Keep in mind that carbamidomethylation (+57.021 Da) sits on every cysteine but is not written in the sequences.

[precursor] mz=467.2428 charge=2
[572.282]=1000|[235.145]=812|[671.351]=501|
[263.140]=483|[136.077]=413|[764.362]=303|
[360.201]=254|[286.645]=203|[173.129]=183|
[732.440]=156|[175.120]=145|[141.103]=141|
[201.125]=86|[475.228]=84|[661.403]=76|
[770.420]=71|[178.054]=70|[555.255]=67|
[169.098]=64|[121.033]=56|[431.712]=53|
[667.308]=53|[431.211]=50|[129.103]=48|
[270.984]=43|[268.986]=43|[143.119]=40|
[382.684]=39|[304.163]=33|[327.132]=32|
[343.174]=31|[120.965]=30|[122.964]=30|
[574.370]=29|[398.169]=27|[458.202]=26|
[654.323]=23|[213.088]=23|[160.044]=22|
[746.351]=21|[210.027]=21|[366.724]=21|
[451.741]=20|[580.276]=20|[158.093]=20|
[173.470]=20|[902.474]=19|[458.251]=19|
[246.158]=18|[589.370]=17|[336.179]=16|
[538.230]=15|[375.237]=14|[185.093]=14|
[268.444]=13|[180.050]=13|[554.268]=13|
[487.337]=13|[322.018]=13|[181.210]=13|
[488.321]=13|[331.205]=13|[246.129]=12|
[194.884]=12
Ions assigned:
| m/z | ion |
|---|---|
| 136.08 | Y immonium |
| 158.09 | y1-NH3 |
| 175.12 | y1 |
| 185.09 | int PD-CO |
| 213.09 | int PD |
| 235.15 | a2 |
| 246.16 | y2 |
| 263.14 | b2 |
| 286.65 | y5^2 |
| 327.13 | int PDN |
| 336.18 | y6^2 |
| 343.17 | y3-NH3 |
| 360.20 | y3 |
| 398.17 | int PDNA |
| 458.20 | y4-NH3 |
| 475.23 | y4 |
| 554.27 | y5-H2O |
| 555.26 | y5-NH3 |
| 572.28 | y5 |
| 654.32 | y6-NH3 |
| 671.35 | y6 |
| 770.42 | y7 |
Peptide call: YVVPDNAR
Confidence: confident
Modifications: none
Theoretical neutral mass: 932.4716 Da
Precursor error: -0.6 ppm
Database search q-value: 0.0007
Neutral mass: 932.471 Da

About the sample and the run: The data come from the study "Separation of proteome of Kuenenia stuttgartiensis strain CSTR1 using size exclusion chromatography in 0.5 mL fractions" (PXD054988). The origin of the sample is Candidatus Kuenenia stuttgartensis. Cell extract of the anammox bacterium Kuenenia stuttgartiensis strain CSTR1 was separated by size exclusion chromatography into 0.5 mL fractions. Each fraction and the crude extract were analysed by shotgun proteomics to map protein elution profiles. Sample details: run type: fraction series; strain: CSTR1; material: cell extract; extract: size exclusion fraction F4 (0.5 mL); fraction: F4. The proteins underwent trypsin digestion. The instrument was Orbitrap Fusion, and the fragmentation method was HCD.